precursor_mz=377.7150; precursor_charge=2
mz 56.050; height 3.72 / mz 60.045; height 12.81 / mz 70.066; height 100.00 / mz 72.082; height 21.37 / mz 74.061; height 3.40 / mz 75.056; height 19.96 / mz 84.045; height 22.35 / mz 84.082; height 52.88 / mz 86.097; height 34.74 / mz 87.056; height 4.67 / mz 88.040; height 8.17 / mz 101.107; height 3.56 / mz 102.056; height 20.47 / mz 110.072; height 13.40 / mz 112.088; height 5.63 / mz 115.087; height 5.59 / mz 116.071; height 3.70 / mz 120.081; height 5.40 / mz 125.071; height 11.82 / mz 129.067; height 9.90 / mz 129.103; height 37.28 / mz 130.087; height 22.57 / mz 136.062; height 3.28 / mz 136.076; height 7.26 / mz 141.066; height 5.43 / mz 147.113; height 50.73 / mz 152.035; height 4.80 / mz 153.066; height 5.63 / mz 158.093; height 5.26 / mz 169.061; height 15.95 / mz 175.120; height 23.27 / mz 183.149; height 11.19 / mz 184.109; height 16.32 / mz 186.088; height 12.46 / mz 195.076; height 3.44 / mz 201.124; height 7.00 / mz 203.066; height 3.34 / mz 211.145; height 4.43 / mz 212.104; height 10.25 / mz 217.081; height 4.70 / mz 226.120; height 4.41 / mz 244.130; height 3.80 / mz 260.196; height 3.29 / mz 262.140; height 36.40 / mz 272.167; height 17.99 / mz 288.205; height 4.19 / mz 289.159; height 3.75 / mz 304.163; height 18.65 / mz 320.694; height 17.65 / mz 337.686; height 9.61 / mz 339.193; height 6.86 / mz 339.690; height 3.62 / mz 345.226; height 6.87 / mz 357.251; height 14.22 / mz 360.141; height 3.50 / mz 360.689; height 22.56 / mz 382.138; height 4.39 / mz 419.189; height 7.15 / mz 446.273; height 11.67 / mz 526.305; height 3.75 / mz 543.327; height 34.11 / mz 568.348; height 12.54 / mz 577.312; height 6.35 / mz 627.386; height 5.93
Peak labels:
- 175.120: y1
- 288.205: y2
- 345.226: y3
- 446.273: y4
- 543.327: y5
- 272.167: y5^2
- 320.694: y6^2
- 212.104: b2
- 158.093: y1-17
- 526.305: y5-17
- 195.076: b2-17
- 87.056: a1
- 184.109: a2
- 70.066: immonium P
- 74.061: immonium T
- 86.097: immonium L/I
- 112.088: immonium R-17
Sequence: NPPTGLR
Chance of being right: 0.99
Modified residues: none; Calculated mass: 753.4133 Da; Mass error: +2.8 ppm; Matched intensity: 34%; From protein: Ribosome biogenesis regulatory protein homolog (RRS1, Q15050)

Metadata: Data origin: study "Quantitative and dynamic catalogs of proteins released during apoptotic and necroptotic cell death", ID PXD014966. Organism: Homo sapiens. Experimental condition: time: 7 h; method: label-free. The sample was digested using trypsin. MS/MS fragmentation: HCD.